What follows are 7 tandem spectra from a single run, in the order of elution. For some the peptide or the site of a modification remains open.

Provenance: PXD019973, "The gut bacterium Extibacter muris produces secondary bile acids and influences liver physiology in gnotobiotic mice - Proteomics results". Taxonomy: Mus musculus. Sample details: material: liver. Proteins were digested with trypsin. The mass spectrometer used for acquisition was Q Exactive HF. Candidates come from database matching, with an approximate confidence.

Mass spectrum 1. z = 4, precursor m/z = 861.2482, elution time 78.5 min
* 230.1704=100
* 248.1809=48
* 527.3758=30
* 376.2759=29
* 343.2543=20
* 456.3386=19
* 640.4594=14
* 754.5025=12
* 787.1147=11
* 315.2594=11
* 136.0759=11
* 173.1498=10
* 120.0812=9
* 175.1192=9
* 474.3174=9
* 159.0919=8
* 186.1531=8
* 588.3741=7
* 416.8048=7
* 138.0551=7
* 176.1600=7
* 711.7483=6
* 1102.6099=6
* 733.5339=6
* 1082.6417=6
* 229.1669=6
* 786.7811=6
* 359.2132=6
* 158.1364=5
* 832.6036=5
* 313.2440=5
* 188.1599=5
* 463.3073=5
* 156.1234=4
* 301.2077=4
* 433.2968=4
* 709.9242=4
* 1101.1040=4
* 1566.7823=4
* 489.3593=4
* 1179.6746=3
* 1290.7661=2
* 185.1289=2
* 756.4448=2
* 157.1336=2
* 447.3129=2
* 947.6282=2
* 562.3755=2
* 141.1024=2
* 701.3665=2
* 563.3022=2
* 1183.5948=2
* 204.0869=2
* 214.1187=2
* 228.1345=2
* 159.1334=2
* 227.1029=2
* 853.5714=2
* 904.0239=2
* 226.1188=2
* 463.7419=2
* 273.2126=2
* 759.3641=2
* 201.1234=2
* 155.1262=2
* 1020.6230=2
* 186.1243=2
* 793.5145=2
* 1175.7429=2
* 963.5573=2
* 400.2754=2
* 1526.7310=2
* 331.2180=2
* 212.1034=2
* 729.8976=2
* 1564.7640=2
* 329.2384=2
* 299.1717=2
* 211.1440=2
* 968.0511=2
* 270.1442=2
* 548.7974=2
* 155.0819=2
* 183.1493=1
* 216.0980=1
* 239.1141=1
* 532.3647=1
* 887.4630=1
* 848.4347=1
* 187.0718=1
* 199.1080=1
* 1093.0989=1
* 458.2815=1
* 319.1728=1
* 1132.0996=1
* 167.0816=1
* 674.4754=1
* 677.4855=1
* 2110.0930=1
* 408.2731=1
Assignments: imm(F) (120.0812), whole tag (230.1704), int. AIN (299.1717), a1 (315.2594), b1 (343.2543), y1 (376.2759), y3^2+ (416.8048), b2 (456.3386), y4^2+ (474.3174), b3 (527.3758), y6^2+ (588.3741), b4 (640.4594), y2 (733.5339), b5 (754.5025), y14^3+ (786.7811), y14^3+ iso1 (787.1147), y3 (832.6036), b6 (853.5714), y4 (947.6282), b8 (1082.6417), y6 (1175.7429), y7 (1290.7661)
ID: [TMT6plex]-IIAINVNDPEAEK[TMT6plex]FHDIDDVK[TMT6plex]K[TMT6plex] isolated at M+2 (99%)
Chemical formula: C144[13C]16H259N33[15N]4O45
Cleavages seen: 13 of 21
Source protein: Inorganic pyrophosphatase 2, mitochondrial (Ppa2, Q91VM9)

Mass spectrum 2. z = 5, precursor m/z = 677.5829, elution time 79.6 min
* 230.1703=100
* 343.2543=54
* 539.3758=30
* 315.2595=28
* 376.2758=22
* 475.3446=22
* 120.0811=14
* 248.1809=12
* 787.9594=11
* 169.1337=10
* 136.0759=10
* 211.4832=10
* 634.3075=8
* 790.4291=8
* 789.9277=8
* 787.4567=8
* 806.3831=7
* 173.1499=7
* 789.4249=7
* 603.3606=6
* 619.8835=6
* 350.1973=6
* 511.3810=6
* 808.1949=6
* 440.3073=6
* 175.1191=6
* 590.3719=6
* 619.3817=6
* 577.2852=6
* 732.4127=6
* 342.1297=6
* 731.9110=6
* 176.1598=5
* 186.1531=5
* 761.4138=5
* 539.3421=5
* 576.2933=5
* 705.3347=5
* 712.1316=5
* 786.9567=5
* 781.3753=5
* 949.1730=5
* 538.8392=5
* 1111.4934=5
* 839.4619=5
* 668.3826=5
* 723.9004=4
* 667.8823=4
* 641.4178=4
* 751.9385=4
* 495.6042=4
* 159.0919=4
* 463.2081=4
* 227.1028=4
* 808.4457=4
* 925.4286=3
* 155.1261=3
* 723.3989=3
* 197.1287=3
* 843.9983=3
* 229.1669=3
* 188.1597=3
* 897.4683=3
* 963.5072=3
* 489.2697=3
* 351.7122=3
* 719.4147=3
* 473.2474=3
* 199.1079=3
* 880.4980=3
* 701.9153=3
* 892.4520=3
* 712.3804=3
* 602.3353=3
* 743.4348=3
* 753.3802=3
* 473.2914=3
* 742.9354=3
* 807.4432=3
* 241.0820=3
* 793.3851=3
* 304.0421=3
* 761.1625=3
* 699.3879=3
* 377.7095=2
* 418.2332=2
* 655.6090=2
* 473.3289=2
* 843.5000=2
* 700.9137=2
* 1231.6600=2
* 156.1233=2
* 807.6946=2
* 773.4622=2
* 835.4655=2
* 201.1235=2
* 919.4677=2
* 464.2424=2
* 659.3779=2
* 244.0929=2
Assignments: imm(Y) (136.0759), whole tag (230.1703), a1 (315.2595), int. PED (342.1297), b1 (343.2543), y1 (376.2758), b2 (440.3073), y2 (475.3446), a3 (511.3810), y5^2+ (538.8392), y5^2+ iso1 (539.3421), b3 (539.3758), y3 (590.3719), int. EDK[TMT6plex] (602.3353), y6^2+ (603.3606), b7^2+ (619.3817), b7^2+ iso1 (619.8835), y7^2+ (667.8823), y7^2+ iso1 (668.3826), int. PEDK[TMT6plex] (699.3879), b8^2+ (700.9137), y4 (719.4147), y8-NH3^2+ (723.3989), y8-NH3^2+ iso1 (723.9004), y8^2+ (731.9110), y8^2+ iso1 (732.4127), b10^2+ (786.9567), b10^2+ iso1 (787.4567), b10^2+ iso2 (787.9594), y15^3+ (835.4655), b11^2+ (843.5000), b11^2+ iso1 (843.9983), b6 (880.4980), y18^3+ (949.1730)
ID: [TMT6plex]-IPVPEDK[TMT6plex]YTALVDQEEK[TMT6plex]EDVK[TMT6plex] plus a sodium ion in place of a proton (+21.982 Da), site not determined (90%)
Source protein: ATP synthase peripheral stalk subunit d, mitochondrial (Atp5pd, Q9DCX2)

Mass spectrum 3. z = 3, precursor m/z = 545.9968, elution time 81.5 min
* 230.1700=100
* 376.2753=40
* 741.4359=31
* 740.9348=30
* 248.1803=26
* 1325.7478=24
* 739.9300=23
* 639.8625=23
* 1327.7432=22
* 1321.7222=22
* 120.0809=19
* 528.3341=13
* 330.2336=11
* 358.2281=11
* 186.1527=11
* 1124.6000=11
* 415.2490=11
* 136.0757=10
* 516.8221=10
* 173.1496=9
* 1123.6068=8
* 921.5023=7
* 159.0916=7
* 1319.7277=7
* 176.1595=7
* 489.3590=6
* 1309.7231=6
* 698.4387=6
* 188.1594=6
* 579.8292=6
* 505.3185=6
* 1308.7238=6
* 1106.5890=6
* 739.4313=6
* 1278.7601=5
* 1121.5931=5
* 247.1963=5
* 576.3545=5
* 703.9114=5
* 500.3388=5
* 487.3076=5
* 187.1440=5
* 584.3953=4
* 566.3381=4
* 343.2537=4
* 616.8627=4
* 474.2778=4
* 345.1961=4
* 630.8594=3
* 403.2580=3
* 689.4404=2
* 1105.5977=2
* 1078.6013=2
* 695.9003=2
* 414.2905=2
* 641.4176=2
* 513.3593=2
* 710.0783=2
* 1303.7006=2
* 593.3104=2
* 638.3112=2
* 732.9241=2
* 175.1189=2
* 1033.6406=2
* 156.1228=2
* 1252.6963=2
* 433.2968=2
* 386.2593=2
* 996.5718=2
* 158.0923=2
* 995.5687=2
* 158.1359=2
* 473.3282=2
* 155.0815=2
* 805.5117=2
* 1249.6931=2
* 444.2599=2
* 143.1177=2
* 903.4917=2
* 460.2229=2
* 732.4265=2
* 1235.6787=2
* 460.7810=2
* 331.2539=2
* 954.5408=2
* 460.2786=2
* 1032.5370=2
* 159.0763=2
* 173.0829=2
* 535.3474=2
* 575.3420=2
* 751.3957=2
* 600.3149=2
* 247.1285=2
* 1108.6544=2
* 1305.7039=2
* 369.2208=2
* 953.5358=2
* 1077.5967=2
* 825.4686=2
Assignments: none made
ID: unassigned

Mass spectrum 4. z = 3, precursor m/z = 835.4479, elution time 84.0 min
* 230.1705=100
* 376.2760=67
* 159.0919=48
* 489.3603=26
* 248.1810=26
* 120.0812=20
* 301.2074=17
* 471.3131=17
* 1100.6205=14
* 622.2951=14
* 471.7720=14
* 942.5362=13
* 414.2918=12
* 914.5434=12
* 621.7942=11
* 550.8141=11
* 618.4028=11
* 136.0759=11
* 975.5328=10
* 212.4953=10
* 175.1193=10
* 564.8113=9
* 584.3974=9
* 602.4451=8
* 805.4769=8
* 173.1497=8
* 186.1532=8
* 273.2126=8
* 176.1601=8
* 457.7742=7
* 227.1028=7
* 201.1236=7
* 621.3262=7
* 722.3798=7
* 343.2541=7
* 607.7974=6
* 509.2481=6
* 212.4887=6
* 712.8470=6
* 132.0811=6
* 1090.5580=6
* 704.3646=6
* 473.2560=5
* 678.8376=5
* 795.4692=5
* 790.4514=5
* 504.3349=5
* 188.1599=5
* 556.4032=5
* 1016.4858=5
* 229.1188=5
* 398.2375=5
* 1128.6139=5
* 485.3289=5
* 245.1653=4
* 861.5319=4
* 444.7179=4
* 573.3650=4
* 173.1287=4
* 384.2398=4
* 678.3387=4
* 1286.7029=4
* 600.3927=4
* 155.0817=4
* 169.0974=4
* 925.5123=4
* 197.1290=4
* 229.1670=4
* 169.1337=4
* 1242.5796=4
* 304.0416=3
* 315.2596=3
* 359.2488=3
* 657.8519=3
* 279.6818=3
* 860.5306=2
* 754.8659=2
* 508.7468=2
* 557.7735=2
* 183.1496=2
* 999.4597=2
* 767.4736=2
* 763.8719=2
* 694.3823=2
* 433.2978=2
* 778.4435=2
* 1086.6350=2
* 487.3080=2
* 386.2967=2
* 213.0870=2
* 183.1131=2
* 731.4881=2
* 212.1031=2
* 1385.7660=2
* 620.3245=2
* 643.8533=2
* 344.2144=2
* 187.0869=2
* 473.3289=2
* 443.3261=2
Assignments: imm(F) (120.0812), imm(W) (159.0919), whole tag (230.1705), y1-NH3 (359.2488), y1 (376.2760), b6^2+ (398.2375), b7^2+ (471.7720), y2 (489.3603), b8^2+ (564.8113), y3-H2O (600.3927), y3 (618.4028), b9^2+ (657.8519), a6 (767.4736), b6-NH3 (778.4435), y5 (790.4514), b6 (795.4692), a7 (914.5434), b7-NH3 (925.5123), b7 (942.5362), y7 (975.5328), y8 (1090.5580), a8 (1100.6205), b8 (1128.6139)
ID: [TMT6plex]-RGPSPAFWWVN[Deamidated]GQGDEIK[TMT6plex] isolated at M+1 (85%)
Chemical formula: C110[13C]8H173N27[15N]2O31
Cleavages seen: 10 of 17
Source protein: Acyl-coenzyme A synthetase ACSM1, mitochondrial (Acsm1, Q91VA0)

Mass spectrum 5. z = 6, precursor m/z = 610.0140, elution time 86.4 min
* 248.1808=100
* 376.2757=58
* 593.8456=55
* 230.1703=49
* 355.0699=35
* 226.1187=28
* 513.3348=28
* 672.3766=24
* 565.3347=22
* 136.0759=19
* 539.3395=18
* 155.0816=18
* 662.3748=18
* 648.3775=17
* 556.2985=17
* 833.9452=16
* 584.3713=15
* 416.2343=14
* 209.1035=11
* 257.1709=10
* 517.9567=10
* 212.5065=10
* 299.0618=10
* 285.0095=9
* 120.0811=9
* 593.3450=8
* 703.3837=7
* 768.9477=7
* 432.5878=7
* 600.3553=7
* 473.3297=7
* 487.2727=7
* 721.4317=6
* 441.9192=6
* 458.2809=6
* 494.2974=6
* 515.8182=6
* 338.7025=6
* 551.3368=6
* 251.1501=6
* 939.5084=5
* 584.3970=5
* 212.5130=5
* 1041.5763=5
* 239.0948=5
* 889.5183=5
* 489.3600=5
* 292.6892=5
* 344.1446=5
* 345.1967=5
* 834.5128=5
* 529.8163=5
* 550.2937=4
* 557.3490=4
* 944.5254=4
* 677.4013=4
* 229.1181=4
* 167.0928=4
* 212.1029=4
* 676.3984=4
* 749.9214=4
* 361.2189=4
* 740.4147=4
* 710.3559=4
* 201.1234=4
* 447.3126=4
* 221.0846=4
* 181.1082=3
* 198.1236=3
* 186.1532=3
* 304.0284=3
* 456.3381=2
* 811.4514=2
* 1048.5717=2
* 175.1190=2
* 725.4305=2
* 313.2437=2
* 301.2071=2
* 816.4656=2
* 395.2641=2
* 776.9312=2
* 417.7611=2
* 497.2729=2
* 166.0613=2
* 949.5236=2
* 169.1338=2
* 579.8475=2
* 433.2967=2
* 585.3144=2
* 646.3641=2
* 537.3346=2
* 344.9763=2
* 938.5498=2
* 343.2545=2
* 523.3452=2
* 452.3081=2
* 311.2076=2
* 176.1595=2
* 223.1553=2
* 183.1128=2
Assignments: whole tag (230.1703), y2^2+ (257.1709), y3^2+ (292.6892), y4^2+ (361.2189), y1 (376.2757), y5^2+ (417.7611), y2 (513.3348), y3 (584.3713), y4 (721.4317), b21^3+ (811.4514), y5 (834.5128)
ID: [TMT6plex]-K[TMT6plex]VADALASAAGHLDDLPGALSALSDLHAHK[TMT6plex] isolated at M+3 (40%)

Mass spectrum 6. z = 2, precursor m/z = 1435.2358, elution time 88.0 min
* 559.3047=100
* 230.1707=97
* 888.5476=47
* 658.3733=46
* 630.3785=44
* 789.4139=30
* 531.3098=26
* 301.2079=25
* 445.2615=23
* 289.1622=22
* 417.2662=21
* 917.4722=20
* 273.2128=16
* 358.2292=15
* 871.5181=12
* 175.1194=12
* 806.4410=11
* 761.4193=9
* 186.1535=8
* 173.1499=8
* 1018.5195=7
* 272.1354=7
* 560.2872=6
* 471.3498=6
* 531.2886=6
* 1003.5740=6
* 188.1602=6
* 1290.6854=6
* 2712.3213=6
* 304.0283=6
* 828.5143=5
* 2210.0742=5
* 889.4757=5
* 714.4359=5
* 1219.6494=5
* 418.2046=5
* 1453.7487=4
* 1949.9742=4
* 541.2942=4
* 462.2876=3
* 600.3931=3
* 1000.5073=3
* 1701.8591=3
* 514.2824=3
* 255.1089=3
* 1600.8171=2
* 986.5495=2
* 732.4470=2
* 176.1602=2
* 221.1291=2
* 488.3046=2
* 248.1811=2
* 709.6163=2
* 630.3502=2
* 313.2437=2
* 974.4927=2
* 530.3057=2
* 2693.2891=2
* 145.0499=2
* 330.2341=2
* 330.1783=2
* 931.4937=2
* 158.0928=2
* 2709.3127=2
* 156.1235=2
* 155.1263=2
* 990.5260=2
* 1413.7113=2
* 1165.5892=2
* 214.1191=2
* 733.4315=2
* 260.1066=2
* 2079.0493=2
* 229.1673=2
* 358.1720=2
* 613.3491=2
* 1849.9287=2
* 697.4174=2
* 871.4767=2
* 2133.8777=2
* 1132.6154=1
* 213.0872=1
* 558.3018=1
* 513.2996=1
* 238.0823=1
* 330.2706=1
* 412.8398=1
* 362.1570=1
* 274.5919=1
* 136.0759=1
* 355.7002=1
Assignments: imm(Y) (136.0759), y1-NH3 (158.0928), y1 (175.1194), int. NV (214.1191), whole tag (230.1707), int. MQ (260.1066), y2-NH3 (272.1354), a1 (273.2128), y2 (289.1622), b1 (301.2079), a2 (330.2341), int. GSNV (358.1720), b2 (358.2292), a3 (417.2662), y3 (418.2046), b3 (445.2615), int. K[TMT6plex]L (471.3498), y4 (531.2886), a4 (531.3098), b4-H2O (541.2942), b4 (559.3047), int. K[TMT6plex]LE (600.3931), a5 (630.3785), b5 (658.3733), int. K[TMT6plex]LEN (714.4359), a6 (761.4193), b6 (789.4139), y5-NH3 (871.5181), y5 (888.5476), a7 (889.4757), b7 (917.4722), y6-NH3 (986.5495), a8 (990.5260), b8-H2O (1000.5073), y6 (1003.5740), b8 (1018.5195), y7 (1132.6154), b9 (1165.5892), y8 (1219.6494), y9 (1290.6854), b11 (1413.7113), y10 (1453.7487), y11 (1600.8171), y12 (1701.8591), y14 (1949.9742)
ID: [TMT6plex]-AGSNVMQTFTFYASEDK[TMT6plex]LENR isolated at M+3 (99%)
Chemical formula: C120[13C]8H198N30[15N]2O40S
Cleavages seen: 20 of 20

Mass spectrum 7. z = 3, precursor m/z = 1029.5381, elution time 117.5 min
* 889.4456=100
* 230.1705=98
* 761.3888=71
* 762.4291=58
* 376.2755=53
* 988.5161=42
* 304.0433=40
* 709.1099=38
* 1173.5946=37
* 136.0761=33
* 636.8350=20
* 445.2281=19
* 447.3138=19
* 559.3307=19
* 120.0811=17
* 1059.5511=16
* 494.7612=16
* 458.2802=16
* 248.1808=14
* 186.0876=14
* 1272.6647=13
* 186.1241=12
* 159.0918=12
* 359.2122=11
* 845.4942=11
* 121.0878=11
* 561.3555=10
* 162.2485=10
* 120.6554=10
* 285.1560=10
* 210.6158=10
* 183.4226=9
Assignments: imm(F) (120.0811), imm(Y) (136.0761), imm(W) (159.0918), int. AN (186.0876), whole tag (230.1705), int. VAN (285.1560), b1 (359.2122), y1 (376.2755), y2 (447.3138), b2 (458.2802), b3 (559.3307), y3 (561.3555), b5 (761.3888), y5 (762.4291), b6 (889.4456), b7 (988.5161), b8 (1059.5511), b9 (1173.5946), b10 (1272.6647)
ID: [TMT6plex]-EVTSDQVANVVWDYFTQLSNNAK[TMT6plex] (99%)
Chemical formula: C132[13C]8H214N32[15N]2O44
Cleavages seen: 13 of 22
Source protein: Apolipoprotein A-IV (Apoa4, P06728)